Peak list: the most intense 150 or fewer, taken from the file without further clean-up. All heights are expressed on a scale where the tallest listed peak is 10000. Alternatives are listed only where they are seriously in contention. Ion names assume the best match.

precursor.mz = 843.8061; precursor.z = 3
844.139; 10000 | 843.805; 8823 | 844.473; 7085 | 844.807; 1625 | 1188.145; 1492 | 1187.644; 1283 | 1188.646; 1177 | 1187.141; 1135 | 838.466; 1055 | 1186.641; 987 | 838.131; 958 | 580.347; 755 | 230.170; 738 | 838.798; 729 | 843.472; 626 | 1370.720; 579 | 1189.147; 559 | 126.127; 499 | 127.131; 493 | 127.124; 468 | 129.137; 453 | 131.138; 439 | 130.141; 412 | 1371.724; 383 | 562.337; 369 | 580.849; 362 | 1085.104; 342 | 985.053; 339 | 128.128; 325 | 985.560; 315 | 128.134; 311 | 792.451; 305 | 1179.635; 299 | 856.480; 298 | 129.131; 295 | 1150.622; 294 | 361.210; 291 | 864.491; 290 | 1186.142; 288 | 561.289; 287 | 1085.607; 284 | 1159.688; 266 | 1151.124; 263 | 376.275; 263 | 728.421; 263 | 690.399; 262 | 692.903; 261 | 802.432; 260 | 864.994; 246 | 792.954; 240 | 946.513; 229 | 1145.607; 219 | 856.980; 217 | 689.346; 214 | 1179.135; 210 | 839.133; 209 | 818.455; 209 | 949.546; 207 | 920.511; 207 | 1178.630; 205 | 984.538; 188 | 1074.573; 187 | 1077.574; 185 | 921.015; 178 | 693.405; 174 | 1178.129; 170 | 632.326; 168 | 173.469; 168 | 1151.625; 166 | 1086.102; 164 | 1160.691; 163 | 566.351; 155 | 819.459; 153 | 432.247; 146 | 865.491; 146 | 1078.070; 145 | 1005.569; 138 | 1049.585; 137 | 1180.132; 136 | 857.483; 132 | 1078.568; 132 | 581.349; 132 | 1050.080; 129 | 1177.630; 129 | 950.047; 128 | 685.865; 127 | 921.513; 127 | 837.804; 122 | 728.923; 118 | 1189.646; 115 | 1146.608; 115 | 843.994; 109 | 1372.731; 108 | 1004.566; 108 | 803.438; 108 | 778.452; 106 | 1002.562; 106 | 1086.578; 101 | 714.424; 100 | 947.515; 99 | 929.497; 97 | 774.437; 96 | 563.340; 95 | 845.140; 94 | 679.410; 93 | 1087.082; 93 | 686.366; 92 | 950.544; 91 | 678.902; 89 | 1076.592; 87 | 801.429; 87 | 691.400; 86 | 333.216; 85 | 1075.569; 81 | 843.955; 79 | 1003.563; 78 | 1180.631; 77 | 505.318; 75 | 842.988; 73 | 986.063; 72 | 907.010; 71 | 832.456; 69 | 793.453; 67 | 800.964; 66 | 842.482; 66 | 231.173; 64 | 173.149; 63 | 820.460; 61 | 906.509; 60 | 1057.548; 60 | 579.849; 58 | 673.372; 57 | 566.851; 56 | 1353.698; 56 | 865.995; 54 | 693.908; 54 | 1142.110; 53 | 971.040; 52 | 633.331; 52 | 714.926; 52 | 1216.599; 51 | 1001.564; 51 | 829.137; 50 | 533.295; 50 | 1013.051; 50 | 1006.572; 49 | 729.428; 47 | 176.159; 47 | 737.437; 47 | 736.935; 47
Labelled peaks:
376.275: y1 +K[TMT6plex]
505.318: y2 +E
562.337: y3 +G
690.399: y4 +Q
818.455: y5 +Q
946.513: y6 +Q
1074.573: y7 +Q
1145.607: y8 +A
1370.720: y10 +PQ
685.865: y10++
864.491: y11++ +K[TMT6plex]
949.546: y13++ +GI
1049.585: y15++ +EA
1085.104: y16++ +A
361.210: b1 +[TMT6plex]-M
432.247: b2 +A
561.289: b3 +E
632.326: b4 +A
689.346: b5 +G
802.432: b6 +I
1159.688: b7 +K[TMT6plex]
580.347: b7++
692.903: b9++ +PQ
728.421: b10++ +A
792.451: b11++ +Q
856.480: b12++ +Q
920.511: b13++ +Q
984.538: b14++ +Q
1013.051: b15++ +G
1077.574: b16++ +E
673.372: y4-NH3
801.429: y5-NH3
1057.548: y7-NH3
1353.698: y10-NH3
1076.592: y16-NH3++
333.216: a1
533.295: a3
774.437: a6
837.804: p-H2O+++
838.131: p-NH3+++
843.805: p+++
230.170: intact tag
126.127: reporter
127.124: reporter
127.131: reporter
128.128: reporter
128.134: reporter
129.131: reporter
129.137: reporter
130.141: reporter
131.138: reporter
231.173: intact tag isotope
563.340: y3 isotope
580.849: b7++ isotope
581.349: b7++ 2nd isotope
633.331: b4 isotope
686.366: y10++ isotope
691.400: y4 isotope
693.405: b9++ isotope
693.908: b9++ 2nd isotope
728.923: b10++ isotope
729.428: b10++ 2nd isotope
792.954: b11++ isotope
793.453: b11++ 2nd isotope
803.438: b6 isotope
819.459: y5 isotope
820.460: y5 2nd isotope
838.466: p-NH3+++ isotope
838.798: p-NH3+++ 2nd isotope
839.133: p-NH3+++ 3rd isotope
844.139: p+++ isotope
844.473: p+++ 2nd isotope
844.807: p+++ 3rd isotope
856.980: b12++ isotope
857.483: b12++ 2nd isotope
864.994: y11++ isotope
865.491: y11++ 2nd isotope
865.995: y11++ 3rd isotope
921.015: b13++ isotope
921.513: b13++ 2nd isotope
947.515: y6 isotope
950.047: y13++ isotope
950.544: y13++ 2nd isotope
1050.080: y15++ isotope
1075.569: y7 isotope
1078.070: b16++ isotope
1078.568: b16++ 2nd isotope
1085.607: y16++ isotope
1086.102: y16++ 2nd isotope
1146.608: y8 isotope
1160.691: b7 isotope
1371.724: y10 isotope
1372.731: y10 2nd isotope
Proposed sequence: [TMT6plex]-MAEAGIK[TMT6plex]PQAQQQQGEK[TMT6plex] [0.99]
Mods: a TMT 6/10/11-plex tag on the N-terminus, a TMT 6/10/11-plex tag on K7 and a TMT 6/10/11-plex tag on K17 | Mass error: -1.0 ppm | Explained intensity: 79% | From protein: Zinc finger domain-containing protein (CTHT_0018200, G0S2R6) | Species: Chaetomium thermophilum

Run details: Organism: Thermochaetoides thermophila. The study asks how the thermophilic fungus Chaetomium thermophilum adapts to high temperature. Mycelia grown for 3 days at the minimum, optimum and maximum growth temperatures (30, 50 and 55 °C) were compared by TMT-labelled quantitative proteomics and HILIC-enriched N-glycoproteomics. Digestion enzyme: trypsin. How were the spectra acquired? On Q Exactive Plus, using HCD.